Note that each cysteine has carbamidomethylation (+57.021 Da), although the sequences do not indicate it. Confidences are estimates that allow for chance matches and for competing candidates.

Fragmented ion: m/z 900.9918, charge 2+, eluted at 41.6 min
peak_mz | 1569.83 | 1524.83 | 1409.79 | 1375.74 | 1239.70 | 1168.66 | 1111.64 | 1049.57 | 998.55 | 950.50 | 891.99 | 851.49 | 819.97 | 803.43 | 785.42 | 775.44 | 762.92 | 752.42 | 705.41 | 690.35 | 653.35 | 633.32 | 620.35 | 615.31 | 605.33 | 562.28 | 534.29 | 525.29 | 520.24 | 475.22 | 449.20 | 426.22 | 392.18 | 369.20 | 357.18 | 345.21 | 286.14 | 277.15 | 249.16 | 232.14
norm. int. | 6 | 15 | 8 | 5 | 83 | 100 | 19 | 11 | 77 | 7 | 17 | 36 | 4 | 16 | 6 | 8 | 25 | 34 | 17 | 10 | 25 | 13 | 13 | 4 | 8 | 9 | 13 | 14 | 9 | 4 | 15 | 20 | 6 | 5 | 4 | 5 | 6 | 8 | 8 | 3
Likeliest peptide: YLDGLAGLFVVQVGHGR [0.99]
PTMs: none
Chemical formula: C83H129N23O22
Calculated monoisotopic mass: 1799.9683 Da
Matched intensity: 96%
Backbone bonds with an ion: 14 of 16
Taxon: Ferrimicrobium acidiphilum
Precursor neutral mass: 1799.969 Da
Interpreted peaks:
1168.66 → y11
1239.70 → y12
998.55 → y9
851.49 → y8
752.42 → y7
653.35 → y6
762.92 → y15 2+
426.22 → y4
1111.64 → y10
891.99 → prec-H2O 2+
705.41 → y14 2+
803.43 → b8
449.20 → b4
1524.83 → y15
525.29 → y5
534.29 → a5
633.32 → b6
620.35 → y12 2+
1049.57 → b10
690.35 → b7
562.28 → b5
249.16 → a2
277.15 → b2
1409.79 → y14
775.44 → a8
605.33 → a6
950.50 → b9
392.18 → b3
1569.83 → b15
785.42 → b15 2+
286.14 → int. LDG
369.20 → y3
357.18 → int. DGLA
615.31 → b6-H2O
232.14 → y2

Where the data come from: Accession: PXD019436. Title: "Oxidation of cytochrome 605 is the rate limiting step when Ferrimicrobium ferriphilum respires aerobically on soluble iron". Source organism: Ferrimicrobium acidiphilum DSM 19497. Conditions of this sample: strain: DSM 19497; material: cells. The peptides come from proteins digested with trypsin. Acquisition details: instrument Orbitrap Fusion, fragmentation HCD.